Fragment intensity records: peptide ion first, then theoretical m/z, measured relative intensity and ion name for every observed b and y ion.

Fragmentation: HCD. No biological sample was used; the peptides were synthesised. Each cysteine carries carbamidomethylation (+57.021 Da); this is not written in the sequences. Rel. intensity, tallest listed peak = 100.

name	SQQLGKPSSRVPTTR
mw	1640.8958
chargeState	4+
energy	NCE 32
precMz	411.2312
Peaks
Peak: 175.119 / 5 (y1)
Peak: 216.098 / 9 (b2)
Peak: 334.189 / 8 (y9^3+)
Peak: 344.156 / 2 (b3)
Peak: 377.214 / 2 (y3)
Peak: 408.738 / 3 (y7^2+)
Peak: 433.589 / 3 (y12^3+)
Peak: 452.254 / 15 (y8^2+)
Peak: 457.241 / 2 (b4)
Peak: 474.267 / 7 (y4)
Peak: 500.780 / 100 (y9^2+)
Peak: 564.828 / 3 (y10^2+)
Peak: 573.336 / 3 (y5)
Peak: 584.825 / 2 (b11^2+)
Peak: 593.339 / 32 (y11^2+)
Peak: 649.881 / 8 (y12^2+)

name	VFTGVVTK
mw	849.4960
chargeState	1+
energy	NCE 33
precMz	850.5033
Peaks
Peak: 147.113 / 23 (y1)
Peak: 247.144 / 38 (b2)
Peak: 248.160 / 56 (y2)
Peak: 347.229 / 86 (y3)
Peak: 348.192 / 18 (b3)
Peak: 405.213 / 93 (b4)
Peak: 446.297 / 14 (y4)
Peak: 503.319 / 35 (y5)
Peak: 504.282 / 100 (b5)
Peak: 603.350 / 19 (b6)
Peak: 604.366 / 51 (y6)
Peak: 704.398 / 5 (b7)
Peak: 751.435 / 16 (y7)

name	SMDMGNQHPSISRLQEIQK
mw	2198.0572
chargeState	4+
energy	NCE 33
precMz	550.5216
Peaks
Peak: 147.113 / 28 (y1)
Peak: 219.080 / 59 (b2)
Peak: 259.153 / 1 (y4^2+)
Peak: 275.171 / 8 (y2)
Peak: 334.107 / 27 (b3)
Peak: 388.255 / 7 (y3)
Peak: 433.586 / 1 (y11^3+)
Peak: 479.272 / 2 (y12^3+)
Peak: 501.291 / 2 (y8^2+)
Peak: 517.298 / 2 (y4)
Peak: 557.833 / 2 (y9^2+)
Peak: 559.973 / 4 (y14^3+)
Peak: 578.980 / 37 (y15^3+)
Peak: 601.349 / 5 (y10^2+)
Peak: 622.660 / 28 (y16^3+)
Peak: 645.357 / 7 (y5)
Peak: 649.875 / 100 (y11^2+)
Peak: 661.002 / 49 (y17^3+)
Peak: 718.404 / 27 (y12^2+)
Peak: 782.434 / 8 (y13^2+)
Peak: 839.455 / 5 (y14^2+)
Peak: 867.966 / 30 (y15^2+)
Peak: 1201.690 / 2 (y10)
Peak: 1298.743 / 11 (y11)

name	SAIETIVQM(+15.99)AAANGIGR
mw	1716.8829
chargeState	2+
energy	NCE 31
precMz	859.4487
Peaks
Peak: 159.076 / 10 (b2)
Peak: 175.119 / 11 (y1)
Peak: 232.140 / 32 (y2)
Peak: 272.160 / 17 (b3)
Peak: 401.203 / 13 (b4)
Peak: 402.246 / 15 (y4)
Peak: 502.251 / 24 (b5)
Peak: 516.289 / 28 (y5)
Peak: 552.285 / 9 (y11^2+)
Peak: 587.326 / 40 (y6)
Peak: 615.335 / 14 (b6)
Peak: 658.363 / 31 (y7)
Peak: 659.351 / 3 (y13^2+)
Peak: 714.403 / 12 (b7)
Peak: 723.872 / 3 (y14^2+)
Peak: 729.400 / 51 (y8)
Peak: 876.436 / 40 (y9)
Peak: 989.497 / 5 (b9)
Peak: 1004.494 / 72 (y10)
Peak: 1060.534 / 5 (b10)
Peak: 1103.563 / 100 (y11)
Peak: 1131.571 / 3 (b11)
Peak: 1216.647 / 34 (y12)
Peak: 1317.694 / 23 (y13)
Peak: 1446.737 / 10 (y14)

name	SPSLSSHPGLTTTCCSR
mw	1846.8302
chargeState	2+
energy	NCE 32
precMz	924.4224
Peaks
Peak: 175.119 / 3 (y1)
Peak: 185.092 / 3 (b2)
Peak: 272.124 / 6 (b3)
Peak: 385.208 / 5 (b4)
Peak: 422.182 / 2 (y3)
Peak: 472.240 / 4 (b5)
Peak: 559.272 / 2 (b6)
Peak: 576.760 / 4 (y10^2+)
Peak: 582.212 / 2 (y4)
Peak: 645.290 / 5 (y11^2+)
Peak: 683.260 / 2 (y5)
Peak: 688.806 / 2 (y12^2+)
Peak: 696.331 / 13 (b7)
Peak: 732.322 / 3 (y13^2+)
Peak: 784.308 / 4 (y6)
Peak: 788.864 / 3 (y14^2+)
Peak: 793.851 / 2 (b15^2+)
Peak: 832.380 / 5 (y15^2+)
Peak: 880.906 / 5 (y16^2+)
Peak: 885.355 / 7 (y7)
Peak: 963.489 / 2 (b10)
Peak: 998.439 / 2 (y8)
Peak: 1055.461 / 10 (y9)
Peak: 1152.514 / 100 (y10)
Peak: 1289.573 / 9 (y11)
Peak: 1376.604 / 5 (y12)
Peak: 1463.637 / 8 (y13)
Peak: 1576.721 / 2 (y14)
Peak: 1663.753 / 2 (y15)

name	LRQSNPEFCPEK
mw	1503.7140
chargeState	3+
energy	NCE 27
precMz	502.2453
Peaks
Peak: 147.113 / 6 (y1)
Peak: 187.108 / 1 (y3^2+)
Peak: 270.192 / 3 (b2)
Peak: 276.155 / 2 (y2)
Peak: 300.167 / 9 (b5^2+)
Peak: 340.657 / 3 (y5^2+)
Peak: 348.693 / 10 (b6^2+)
Peak: 373.208 / 29 (y3)
Peak: 398.251 / 4 (b3)
Peak: 413.214 / 3 (b7^2+)
Peak: 453.705 / 89 (y7^2+)
Peak: 485.283 / 15 (b4)
Peak: 486.749 / 2 (b8^2+)
Peak: 533.239 / 14 (y4)
Peak: 599.326 / 100 (b5)
Peak: 680.307 / 60 (y5)
Peak: 696.322 / 1 (y11^2+)
Peak: 809.350 / 16 (y6)
Peak: 825.421 / 6 (b7)
Peak: 906.403 / 24 (y7)
Peak: 972.490 / 1 (b8)

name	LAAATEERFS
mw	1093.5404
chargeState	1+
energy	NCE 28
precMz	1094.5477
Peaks
Peak: 256.166 / 12 (b3)
Peak: 409.219 / 75 (y3)
Peak: 538.262 / 100 (y4)
Peak: 557.293 / 11 (b6)
Peak: 667.305 / 9 (y5)
Peak: 686.336 / 16 (b7)
Peak: 768.352 / 9 (y6)
Peak: 842.437 / 94 (b8)
Peak: 910.427 / 9 (y8)
Peak: 989.505 / 75 (b9)

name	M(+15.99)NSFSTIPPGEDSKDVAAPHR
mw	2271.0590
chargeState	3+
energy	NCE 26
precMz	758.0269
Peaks
Peak: 175.119 / 4 (y1)
Peak: 262.086 / 12 (b2)
Peak: 349.118 / 7 (b3)
Peak: 409.231 / 3 (y3)
Peak: 447.251 / 2 (y8^2+)
Peak: 480.268 / 2 (y4)
Peak: 496.186 / 2 (b4)
Peak: 548.281 / 2 (y10^2+)
Peak: 551.305 / 3 (y5)
Peak: 650.373 / 2 (y6)
Peak: 689.839 / 8 (y13^2+)
Peak: 738.365 / 100 (y14^2+)
Peak: 765.400 / 3 (y7)
Peak: 794.908 / 5 (y15^2+)
Peak: 845.431 / 2 (y16^2+)
Peak: 888.947 / 11 (y17^2+)
Peak: 962.482 / 5 (y18^2+)
Peak: 980.527 / 2 (y9)
Peak: 1005.998 / 1 (y19^2+)
Peak: 1378.671 / 2 (y13)
Peak: 1475.724 / 6 (y14)